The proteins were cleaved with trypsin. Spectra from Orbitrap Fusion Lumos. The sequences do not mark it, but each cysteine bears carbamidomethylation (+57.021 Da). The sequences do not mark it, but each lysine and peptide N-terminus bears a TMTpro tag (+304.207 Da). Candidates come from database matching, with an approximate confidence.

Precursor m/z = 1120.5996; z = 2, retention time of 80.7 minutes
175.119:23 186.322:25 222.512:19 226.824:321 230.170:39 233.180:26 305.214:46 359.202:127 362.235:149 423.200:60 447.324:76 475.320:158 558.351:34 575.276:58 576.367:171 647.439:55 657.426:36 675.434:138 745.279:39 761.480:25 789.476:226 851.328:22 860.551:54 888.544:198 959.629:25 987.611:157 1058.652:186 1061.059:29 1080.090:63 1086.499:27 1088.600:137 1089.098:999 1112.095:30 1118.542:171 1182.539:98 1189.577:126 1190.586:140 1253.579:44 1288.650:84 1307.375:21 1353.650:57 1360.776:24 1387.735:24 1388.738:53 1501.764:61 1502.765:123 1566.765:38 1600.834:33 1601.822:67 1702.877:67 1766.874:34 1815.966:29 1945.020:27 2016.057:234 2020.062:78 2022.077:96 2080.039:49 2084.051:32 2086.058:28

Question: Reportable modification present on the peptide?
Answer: Yes, it carries oxidation on M16.

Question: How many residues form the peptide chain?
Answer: It has 18 residues.

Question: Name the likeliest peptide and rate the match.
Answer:
1. GITVNVVAPGFIETDM[+15.9949]TR (prob. 99%)

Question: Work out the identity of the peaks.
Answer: b5 = 789.476 | b6 = 888.544 | b8 = 1058.652 | y10-CH4SO = 1118.542 | b3 = 576.367 | b2 = 475.320 | b7 = 987.611 | b1 = 362.235 | y11-CH4SO isotope = 1190.586 | b4 = 675.434 | prec-CH4SO++ = 1088.600 | y3-CH4SO = 359.202 | y11-CH4SO = 1189.577 | y10 = 1182.539 | y12-CH4SO = 1288.650 | a2 = 447.324 | y14-CH4SO = 1501.764 | y3 = 423.200 | y5-CH4SO = 575.276 | a4 = 647.439 | a6 = 860.551 | tag ion = 305.214 | y11 = 1253.579 | b4-H2O = 657.426 | b3-H2O = 558.351 | y15-CH4SO = 1600.834 | a5 = 761.480 | y1 = 175.119

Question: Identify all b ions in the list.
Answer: b1, b2, b3, b4, b5, b6, b7 and b8.

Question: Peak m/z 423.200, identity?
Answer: m/z 423.200 is assigned as y3, that is, the last 3 residues (MTR), charge 1+.

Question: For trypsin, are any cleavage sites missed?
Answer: It has none.